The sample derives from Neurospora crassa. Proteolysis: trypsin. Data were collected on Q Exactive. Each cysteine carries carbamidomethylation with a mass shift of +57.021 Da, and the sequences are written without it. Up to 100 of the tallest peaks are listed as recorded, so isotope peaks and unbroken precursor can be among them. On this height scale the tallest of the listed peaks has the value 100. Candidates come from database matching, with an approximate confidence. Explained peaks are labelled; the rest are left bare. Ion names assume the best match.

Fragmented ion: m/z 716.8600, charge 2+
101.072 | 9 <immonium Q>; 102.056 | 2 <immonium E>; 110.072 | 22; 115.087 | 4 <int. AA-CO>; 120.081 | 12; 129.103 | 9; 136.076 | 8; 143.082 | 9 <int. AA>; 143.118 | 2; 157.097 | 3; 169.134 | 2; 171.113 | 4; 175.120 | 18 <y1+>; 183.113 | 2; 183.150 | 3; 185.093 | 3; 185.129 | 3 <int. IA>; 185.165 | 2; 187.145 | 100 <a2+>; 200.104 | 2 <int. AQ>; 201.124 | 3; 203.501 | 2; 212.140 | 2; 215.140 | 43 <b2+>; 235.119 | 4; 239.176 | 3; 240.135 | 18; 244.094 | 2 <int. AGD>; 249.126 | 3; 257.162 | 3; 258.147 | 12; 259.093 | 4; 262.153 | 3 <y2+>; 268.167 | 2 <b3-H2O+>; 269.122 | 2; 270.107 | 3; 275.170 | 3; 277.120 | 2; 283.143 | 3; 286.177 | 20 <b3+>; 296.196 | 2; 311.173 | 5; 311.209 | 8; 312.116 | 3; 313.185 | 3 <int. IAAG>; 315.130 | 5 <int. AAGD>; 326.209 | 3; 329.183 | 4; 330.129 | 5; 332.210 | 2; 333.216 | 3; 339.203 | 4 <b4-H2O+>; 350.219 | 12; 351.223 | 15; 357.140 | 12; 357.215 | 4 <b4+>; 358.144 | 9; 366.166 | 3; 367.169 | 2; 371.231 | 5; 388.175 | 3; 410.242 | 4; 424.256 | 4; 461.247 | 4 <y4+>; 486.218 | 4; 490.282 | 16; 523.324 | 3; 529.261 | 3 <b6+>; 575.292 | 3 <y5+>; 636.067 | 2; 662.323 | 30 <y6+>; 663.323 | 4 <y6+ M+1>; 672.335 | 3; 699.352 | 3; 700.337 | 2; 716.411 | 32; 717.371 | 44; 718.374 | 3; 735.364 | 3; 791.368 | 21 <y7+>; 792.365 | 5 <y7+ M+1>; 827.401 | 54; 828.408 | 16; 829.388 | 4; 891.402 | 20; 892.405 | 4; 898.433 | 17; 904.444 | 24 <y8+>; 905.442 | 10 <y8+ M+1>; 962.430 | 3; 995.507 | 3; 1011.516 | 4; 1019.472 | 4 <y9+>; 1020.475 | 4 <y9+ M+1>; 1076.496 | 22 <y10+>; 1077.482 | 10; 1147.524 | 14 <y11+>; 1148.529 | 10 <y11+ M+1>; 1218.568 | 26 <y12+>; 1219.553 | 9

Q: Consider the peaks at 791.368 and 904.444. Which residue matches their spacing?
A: The difference is 113.076, which corresponds to leucine or isoleucine (L/I), residue mass 113.084.

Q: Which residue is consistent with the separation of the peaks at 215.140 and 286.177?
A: The match is alanine (A): gap 71.037, residue mass 71.037.

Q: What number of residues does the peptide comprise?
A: 14 residues.

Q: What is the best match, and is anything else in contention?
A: TIAAGDLESNAQSR 90%

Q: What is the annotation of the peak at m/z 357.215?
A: The ion b4+ gives the peak at m/z 357.215; it corresponds to the first 4 residues (TIAA), charge 1+.

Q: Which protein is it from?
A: E3 ubiquitin-protein ligase TOM1-like (B11B22.010, Q9P4Z1), residues 1444 to 1457.

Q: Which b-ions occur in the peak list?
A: b2, b3, b4 and b6.

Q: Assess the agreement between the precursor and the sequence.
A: Error +7.0 ppm vs. calculated m/z 716.8550.